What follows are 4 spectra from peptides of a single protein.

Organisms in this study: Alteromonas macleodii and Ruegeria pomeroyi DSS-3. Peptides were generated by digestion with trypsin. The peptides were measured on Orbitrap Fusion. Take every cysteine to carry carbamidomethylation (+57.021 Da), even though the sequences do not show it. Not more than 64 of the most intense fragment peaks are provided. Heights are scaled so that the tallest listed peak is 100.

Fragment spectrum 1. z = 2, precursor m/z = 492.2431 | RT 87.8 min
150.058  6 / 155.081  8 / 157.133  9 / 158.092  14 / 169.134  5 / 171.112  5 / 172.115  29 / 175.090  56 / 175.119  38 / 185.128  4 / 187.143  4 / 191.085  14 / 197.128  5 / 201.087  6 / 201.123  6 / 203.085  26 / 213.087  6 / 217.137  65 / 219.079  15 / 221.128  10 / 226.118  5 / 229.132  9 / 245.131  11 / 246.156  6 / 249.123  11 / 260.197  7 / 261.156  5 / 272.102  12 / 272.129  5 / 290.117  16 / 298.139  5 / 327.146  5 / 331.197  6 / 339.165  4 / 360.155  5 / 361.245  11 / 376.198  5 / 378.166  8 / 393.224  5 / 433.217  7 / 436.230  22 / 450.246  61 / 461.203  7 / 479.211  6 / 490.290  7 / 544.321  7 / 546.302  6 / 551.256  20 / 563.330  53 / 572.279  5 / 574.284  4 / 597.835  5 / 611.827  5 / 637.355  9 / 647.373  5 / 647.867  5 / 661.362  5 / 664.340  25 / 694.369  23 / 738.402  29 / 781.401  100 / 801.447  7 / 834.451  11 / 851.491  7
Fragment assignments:
| m/z | ion |
|---|---|
| 175.119 | y1+ +R |
| 246.156 | y2+ +A |
| 393.224 | y3+ +F |
| 450.246 | y4+ +G |
| 563.330 | y5+ +L |
| 694.369 | y6+ +M |
| 781.401 | y7+ +S |
| 203.085 | b2+ +AM |
| 290.117 | b3+ +S |
| 158.092 | y1-NH3+ |
| 229.132 | y2-NH3+ |
| 376.198 | y3-NH3+ |
| 433.217 | y4-NH3+ |
| 546.302 | y5-NH3+ |
| 175.090 | a2+ |
| 171.112 | internal-LG |
| 191.085 | internal-MS-CO |
| 219.079 | internal-MS |
Possible identities:
1) AMSMLGFAR (0.99)
Looks chimeric with: MLTFETLK, 2+, precursor 491.77. Ions: b2+ 245.131, y2+ 260.197, y3+ 361.245, y4+ 490.290, y5+ 637.355, y6+ 738.402, y7+ 851.491

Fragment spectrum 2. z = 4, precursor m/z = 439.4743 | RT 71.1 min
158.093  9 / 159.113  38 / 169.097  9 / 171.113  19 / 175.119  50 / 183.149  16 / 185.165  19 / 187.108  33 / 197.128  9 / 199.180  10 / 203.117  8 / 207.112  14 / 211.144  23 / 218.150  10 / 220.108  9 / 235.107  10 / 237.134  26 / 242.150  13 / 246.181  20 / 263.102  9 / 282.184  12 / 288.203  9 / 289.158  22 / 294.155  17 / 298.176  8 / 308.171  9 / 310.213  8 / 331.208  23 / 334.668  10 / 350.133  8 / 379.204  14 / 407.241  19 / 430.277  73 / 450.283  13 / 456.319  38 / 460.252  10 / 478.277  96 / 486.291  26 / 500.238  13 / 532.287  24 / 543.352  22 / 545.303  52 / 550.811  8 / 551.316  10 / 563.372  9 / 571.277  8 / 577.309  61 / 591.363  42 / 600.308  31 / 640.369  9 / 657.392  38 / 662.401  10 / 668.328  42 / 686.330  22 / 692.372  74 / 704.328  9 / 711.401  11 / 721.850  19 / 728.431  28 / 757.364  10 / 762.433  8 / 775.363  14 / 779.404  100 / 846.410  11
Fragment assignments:
| m/z | ion |
|---|---|
| 175.119 | y1+ +R |
| 500.238 | y4+ +GHM |
| 571.277 | y5+ +A |
| 668.328 | y6+ +P |
| 334.668 | y6++ |
| 600.308 | y10++ |
| 686.330 | y12++ +GD |
| 721.850 | y13++ +A |
| 757.364 | y14++ +A |
| 242.150 | b3+ +AAV |
| 158.093 | y1-NH3+ |
Possible identities:
1) AAVAAGDFRIDPAGHMR (0.99)
Looks chimeric with: VHGLAIANSPLVK, 3+, precursor 440.27. Ions: b2+ 237.134, y2+ 246.181, b3+ 294.155, b4+ 407.241, y4+ 456.319, b5+ 478.277, y5+ 543.352, b6+ 591.363, y6+ 657.392, b7+ 662.401, y7+ 728.431

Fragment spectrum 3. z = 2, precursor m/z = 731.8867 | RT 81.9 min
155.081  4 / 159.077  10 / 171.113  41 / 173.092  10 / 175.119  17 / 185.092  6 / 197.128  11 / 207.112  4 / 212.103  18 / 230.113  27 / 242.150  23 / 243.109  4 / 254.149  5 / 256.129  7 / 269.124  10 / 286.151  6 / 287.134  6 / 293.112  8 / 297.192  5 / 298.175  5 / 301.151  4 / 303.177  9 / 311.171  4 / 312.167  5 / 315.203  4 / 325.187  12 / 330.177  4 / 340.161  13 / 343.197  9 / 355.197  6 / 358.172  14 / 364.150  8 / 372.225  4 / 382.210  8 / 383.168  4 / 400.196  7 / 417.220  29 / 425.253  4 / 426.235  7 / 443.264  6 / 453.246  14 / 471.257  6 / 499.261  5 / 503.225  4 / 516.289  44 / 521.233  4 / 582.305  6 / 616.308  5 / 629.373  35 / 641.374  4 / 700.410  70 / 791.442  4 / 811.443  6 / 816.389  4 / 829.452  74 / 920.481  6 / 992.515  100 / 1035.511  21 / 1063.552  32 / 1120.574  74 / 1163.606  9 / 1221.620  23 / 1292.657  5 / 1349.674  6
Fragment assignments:
| m/z | ion |
|---|---|
| 175.119 | y1+ +R |
| 303.177 | y2+ +Q |
| 417.220 | y3+ +N |
| 516.289 | y4+ +V |
| 629.373 | y5+ +I |
| 700.410 | y6+ +A |
| 829.452 | y7+ +E |
| 992.515 | y8+ +Y |
| 1063.552 | y9+ +A |
| 1120.574 | y10+ +G |
| 1221.620 | y11+ +T |
| 1292.657 | y12+ +A |
| 1349.674 | y13+ +G |
| 171.113 | b2+ +LG |
| 242.150 | b3+ +A |
| 343.197 | b4+ +T |
| 471.257 | b6+ +GA |
| 286.151 | y2-NH3+ |
| 400.196 | y3-NH3+ |
| 499.261 | y4-NH3+ |
| 811.443 | y7-H2O+ |
| 325.187 | b4-H2O+ |
| 382.210 | b5-H2O+ |
| 453.246 | b6-H2O+ |
| 616.308 | b7-H2O+ |
| 816.389 | b9-H2O+ |
| 315.203 | a4+ |
| 443.264 | a6+ |
| 155.081 | internal-AT-H2O |
| 159.077 | internal-TG |
| 173.092 | internal-AT |
| 212.103 | internal-GAT-H2O |
| 230.113 | internal-GAT |
| 243.109 | internal-NQ |
| 287.134 | internal-GATG |
| 293.112 | internal-YE |
| 301.151 | internal-ATGA |
| 364.150 | internal-AYE |
Possible identities:
1) LGATGAYEAIVNQR (0.99)
Looks chimeric with: GMLKDEFTITGPR, 2+, precursor 732.88. Ions: y7+ 791.442, y8+ 920.481, b9+ 1035.511, y10+ 1163.606

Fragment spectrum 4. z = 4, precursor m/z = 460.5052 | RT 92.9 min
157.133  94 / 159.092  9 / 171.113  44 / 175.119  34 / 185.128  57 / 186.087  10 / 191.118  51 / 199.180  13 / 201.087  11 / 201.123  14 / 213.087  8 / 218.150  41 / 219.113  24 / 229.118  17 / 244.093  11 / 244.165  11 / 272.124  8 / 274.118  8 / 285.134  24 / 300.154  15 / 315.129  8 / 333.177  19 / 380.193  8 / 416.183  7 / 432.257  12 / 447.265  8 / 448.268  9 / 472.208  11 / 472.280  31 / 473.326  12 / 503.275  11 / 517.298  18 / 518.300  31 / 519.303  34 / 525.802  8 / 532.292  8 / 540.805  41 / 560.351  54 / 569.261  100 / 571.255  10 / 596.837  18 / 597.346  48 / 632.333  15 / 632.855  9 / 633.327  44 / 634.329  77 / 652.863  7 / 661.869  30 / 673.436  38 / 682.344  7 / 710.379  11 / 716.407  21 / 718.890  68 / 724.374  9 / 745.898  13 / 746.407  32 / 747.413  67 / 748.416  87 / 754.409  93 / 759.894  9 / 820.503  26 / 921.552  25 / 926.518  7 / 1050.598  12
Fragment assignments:
| m/z | ion |
|---|---|
| 175.119 | y1+ +R |
| 716.407 | y6+ |
| 540.805 | y9++ +HAR |
| 597.346 | y10++ +L |
| 661.869 | y11++ +E |
| 718.890 | y12++ +N |
| 754.409 | y13++ +A |
| 503.275 | y13+++ |
| 219.113 | b2+ +FA |
| 926.518 | y8-NH3+ |
| 532.292 | y9-NH3++ |
| 652.863 | y11-H2O++ |
| 710.379 | y12-NH3++ |
| 745.898 | y13-NH3++ |
| 724.374 | b13-NH3++ |
| 191.118 | a2+ |
| 315.129 | internal-ANE |
| 380.193 | internal-ELH |
Possible identities:
1) FALANELHARPFPISR (0.99)
Looks chimeric with: LAAAETFLSGLRK, 3+, precursor 459.60. Ions: b2+ 185.128, y5+ 560.351, y6+ 673.436, y7+ 820.503, y8+ 921.552, y9+ 1050.598

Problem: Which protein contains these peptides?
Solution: DUF3422 domain-containing protein (SPO2818, Q5LPN0, Ruegeria pomeroyi).

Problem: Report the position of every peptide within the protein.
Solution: FALANELHARPFPISR (11-26), AAVAAGDFRIDPAGHMR (164-180), AMSMLGFAR (209-217), LGATGAYEAIVNQR (271-284).

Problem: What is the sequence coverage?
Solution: 13% of the sequence (56 out of 426 residues).